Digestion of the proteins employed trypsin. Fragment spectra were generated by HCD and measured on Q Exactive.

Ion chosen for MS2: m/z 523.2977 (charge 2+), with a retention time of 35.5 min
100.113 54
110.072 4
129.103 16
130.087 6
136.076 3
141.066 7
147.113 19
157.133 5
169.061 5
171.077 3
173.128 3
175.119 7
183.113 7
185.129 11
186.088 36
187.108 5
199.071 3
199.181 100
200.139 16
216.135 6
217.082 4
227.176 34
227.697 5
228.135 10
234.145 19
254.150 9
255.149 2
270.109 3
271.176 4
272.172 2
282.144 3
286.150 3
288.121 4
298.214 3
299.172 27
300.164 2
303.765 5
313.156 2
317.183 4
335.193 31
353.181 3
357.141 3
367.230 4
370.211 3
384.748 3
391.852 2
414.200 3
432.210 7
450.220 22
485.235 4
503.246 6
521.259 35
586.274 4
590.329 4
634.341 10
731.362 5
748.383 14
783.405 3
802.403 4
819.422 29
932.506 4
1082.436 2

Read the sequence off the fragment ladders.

With m/z 523.2977 and charge 2+, the precursor has a neutral mass of 1044.581 Da.

The y series is read from the C-terminus and starts from water plus a proton (19.018):
y1 147.113: +128.095 = K
y2 234.145: +87.032 = S
y3 335.193: +101.048 = T
y4 450.220: +115.027 = D
y5 521.259: +71.039 = A
y6 634.341: +113.082 = L/I
y7 748.383: +114.042 = N
y8 819.422: +71.039 = A
y9 932.506: +113.084 = L/I
Remaining mass between the last y ion and MH+: 113.08 = L/I

b series, reading in from the N-terminus, initial value a proton (1.007):
b2 227.176: +226.169 = a gap consistent with L/I + L/I
b3 298.214: +71.038 = A

Assigned peptide LLANIADTSK, theoretical mass 1044.582 Da. The ladders do not distinguish L from I.

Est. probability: 99%
Interpreted peaks: a2 at 199.18, internal AN at 186.09, y5 at 521.26, b2 at 227.18, y3 at 335.19, y8 at 819.42, internal LAN at 299.17, y4 at 450.22, y1 at 147.11, y2 at 234.15, internal NI-CO at 200.14, y1-H2O at 129.10, y7 at 748.38, internal LA at 185.13, y6 at 634.34, internal NI at 228.14, y4-H2O at 432.21, y1-NH3 at 130.09, y2-H2O at 216.14, y5-H2O at 503.25, internal LA-CO at 157.13, y7-NH3 at 731.36, y3-H2O at 317.18, y9 at 932.51, internal ADT at 288.12, y8-NH3 at 802.40, internal DT at 217.08, internal ADT-H2O at 270.11, internal NIAD at 414.20, b3 at 298.21, internal ANIA at 370.21, internal DT-H2O at 199.07